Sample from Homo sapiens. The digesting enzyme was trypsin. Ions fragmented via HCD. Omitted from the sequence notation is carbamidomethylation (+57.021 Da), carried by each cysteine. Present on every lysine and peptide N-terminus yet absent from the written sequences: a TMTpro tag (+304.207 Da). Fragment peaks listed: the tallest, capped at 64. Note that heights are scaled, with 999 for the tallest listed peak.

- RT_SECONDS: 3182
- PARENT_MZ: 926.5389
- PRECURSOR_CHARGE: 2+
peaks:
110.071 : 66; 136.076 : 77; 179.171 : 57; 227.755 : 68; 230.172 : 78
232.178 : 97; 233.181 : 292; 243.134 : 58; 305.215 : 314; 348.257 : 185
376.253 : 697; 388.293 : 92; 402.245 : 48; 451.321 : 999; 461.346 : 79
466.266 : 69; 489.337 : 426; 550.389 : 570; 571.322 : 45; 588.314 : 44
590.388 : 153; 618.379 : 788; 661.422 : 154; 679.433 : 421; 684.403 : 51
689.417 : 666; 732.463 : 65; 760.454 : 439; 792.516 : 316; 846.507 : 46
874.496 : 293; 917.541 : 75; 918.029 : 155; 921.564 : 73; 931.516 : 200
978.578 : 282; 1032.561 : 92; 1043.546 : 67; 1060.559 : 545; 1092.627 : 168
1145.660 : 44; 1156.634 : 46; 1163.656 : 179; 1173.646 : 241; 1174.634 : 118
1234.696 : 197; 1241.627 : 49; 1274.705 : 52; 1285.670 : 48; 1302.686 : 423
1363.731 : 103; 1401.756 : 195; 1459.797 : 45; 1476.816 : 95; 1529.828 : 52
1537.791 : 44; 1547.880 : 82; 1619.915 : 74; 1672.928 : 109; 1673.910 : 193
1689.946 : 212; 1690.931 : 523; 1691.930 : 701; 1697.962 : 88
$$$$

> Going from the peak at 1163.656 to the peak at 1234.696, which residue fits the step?
Taking the difference yields 71.040, in agreement with alanine (A), residue mass 71.037.

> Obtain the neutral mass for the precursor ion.
By the relation M = (m/z − 1.00728) × 2, M is 1851.063 Da.

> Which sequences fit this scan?
#1 ALEAANGELEVK (secure, 99%)

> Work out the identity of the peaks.
451.321 [y1], 618.379 [b3], 376.253 [b1], 689.417 [b4], 550.389 [y2], 1060.559 [b8], 760.454 [b5], 489.337 [b2], 1302.686 [b10], 679.433 [y3], 792.516 [y4], 305.215 [tag ion], 874.496 [b6], 978.578 [y6], 1173.646 [b9], 931.516 [b7], 1234.696 [y9], 1401.756 [b11], 348.257 [a1], 1163.656 [y8], 1092.627 [y7], 918.029 [precursor-NH3++], 661.422 [y3-H2O], 590.388 [a3], 1363.731 [y10], 1476.816 [y11], 1032.561 [a8], 461.346 [a2], 917.541 [precursor-H2O++], 921.564 [y5], 732.463 [a5], 243.134 [int(LE)], 1285.670 [b10-NH3], 846.507 [a6], 1459.797 [y11-NH3], 1145.660 [y8-H2O]

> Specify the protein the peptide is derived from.
Keratin, type I cytoskeletal 19 (KRT19, P08727), residues 100 to 111.

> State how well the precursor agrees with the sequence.
Calculated m/z 926.5372 implies an error of +1.8 ppm.

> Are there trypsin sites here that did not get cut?
Missed sites: 0.

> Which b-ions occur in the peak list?
b1, b2, b3, b4, b5, b6, b7, b8, b9, b10 and b11.